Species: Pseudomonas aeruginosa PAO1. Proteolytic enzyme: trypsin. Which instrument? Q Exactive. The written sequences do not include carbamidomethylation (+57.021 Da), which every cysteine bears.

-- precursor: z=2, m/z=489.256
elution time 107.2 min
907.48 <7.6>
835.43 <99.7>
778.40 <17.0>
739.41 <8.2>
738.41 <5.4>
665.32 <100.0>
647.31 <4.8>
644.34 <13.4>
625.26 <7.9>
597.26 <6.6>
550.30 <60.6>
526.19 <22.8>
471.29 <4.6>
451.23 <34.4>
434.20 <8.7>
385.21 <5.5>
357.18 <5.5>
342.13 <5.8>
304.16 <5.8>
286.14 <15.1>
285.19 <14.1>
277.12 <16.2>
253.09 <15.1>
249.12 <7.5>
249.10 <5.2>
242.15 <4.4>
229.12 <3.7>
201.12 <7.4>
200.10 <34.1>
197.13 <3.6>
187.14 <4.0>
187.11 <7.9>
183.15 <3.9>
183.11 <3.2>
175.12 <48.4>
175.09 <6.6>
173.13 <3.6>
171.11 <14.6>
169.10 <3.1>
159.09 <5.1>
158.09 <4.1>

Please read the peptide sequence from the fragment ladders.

The precursor at m/z 489.256, charge 2+, has a neutral mass of 976.497 Da.

For the y series, read from the C-terminus and start from water plus a proton (19.018):
y1 175.12: +156.10 = R
y2 304.16: +129.04 = E
y3 451.23: +147.07 = F
y4 550.30: +99.07 = V
y5 665.32: +115.02 = D
y6 778.40: +113.08 = L/I
y7 835.43: +57.03 = G
From the last y ion to the intact peptide (MH+): 142.07 = a gap consistent with A + A

Reading, N- to C-terminus: [gap 142.07]GLDVFER (unresolved stretches are given as masses). Mass does not tell L from I, so L stands for either.

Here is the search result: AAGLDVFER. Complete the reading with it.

- AA: calculated 142.074, observed 142.07
The peptide's calculated mass is 976.498 Da.

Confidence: 0.99
Assignments: 175.12 (y1 +R), 304.16 (y2 +E), 451.23 (y3 +F), 550.30 (y4 +V), 665.32 (y5 +D), 778.40 (y6 +L), 835.43 (y7 +G), 200.10 (b3 +AAG), 158.09 (y1-17), 434.20 (y3-17), 647.31 (y5-18), 171.11 (internal GL), 201.12 (internal LD-28), 229.12 (internal LD), 242.15 (internal AGL), 249.12 (internal FE-28), 277.12 (internal FE), 286.14 (internal GLD), 357.18 (internal AGLD), 385.21 (internal GLDV)